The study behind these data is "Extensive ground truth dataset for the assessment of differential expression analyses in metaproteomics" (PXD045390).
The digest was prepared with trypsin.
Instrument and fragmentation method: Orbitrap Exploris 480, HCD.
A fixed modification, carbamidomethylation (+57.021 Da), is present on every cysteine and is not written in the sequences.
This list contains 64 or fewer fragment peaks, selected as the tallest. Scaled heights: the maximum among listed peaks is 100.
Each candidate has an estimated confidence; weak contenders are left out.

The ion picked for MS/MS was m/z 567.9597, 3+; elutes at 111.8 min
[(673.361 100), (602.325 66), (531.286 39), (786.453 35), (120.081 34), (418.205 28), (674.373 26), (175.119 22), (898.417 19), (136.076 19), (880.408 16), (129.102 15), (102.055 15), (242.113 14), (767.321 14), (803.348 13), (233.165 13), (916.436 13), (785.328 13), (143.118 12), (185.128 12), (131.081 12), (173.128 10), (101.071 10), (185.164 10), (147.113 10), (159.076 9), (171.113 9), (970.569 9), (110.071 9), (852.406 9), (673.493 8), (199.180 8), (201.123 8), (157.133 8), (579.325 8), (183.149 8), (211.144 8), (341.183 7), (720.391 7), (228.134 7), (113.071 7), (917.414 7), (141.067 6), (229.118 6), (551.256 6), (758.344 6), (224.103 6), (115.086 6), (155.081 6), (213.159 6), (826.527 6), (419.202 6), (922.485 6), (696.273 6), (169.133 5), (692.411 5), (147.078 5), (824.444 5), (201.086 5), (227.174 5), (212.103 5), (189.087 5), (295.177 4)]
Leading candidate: GTTVDEEALIAALQDR
How sure: almost certain
Could also be: none
Molecular formula: C71H120N20O28; Theoretical neutral mass: 1700.8581 Da; Precursor error: -0.5 ppm; Order not shown by the fragments: G1-T2, T3-E7, Q14-D15
Peak annotations:
immonium Q 101.07
immonium E 102.06
a2 131.08
b2-18 141.07
int(AL-28) 157.13
b2 159.08
int(TV-28) 173.13
y1 175.12
int(AL) 185.13
int(LI-28) 199.18
int(EA) 201.09
int(TV) 201.12
int(LI) 227.17
b3-18 242.11
b4-18 341.18
y3 418.21
y4 531.29
y5 602.33
y6 673.36
b8-18 785.33
y7 786.45
b8 803.35
b9-18 898.42
b9 916.44
y9 970.57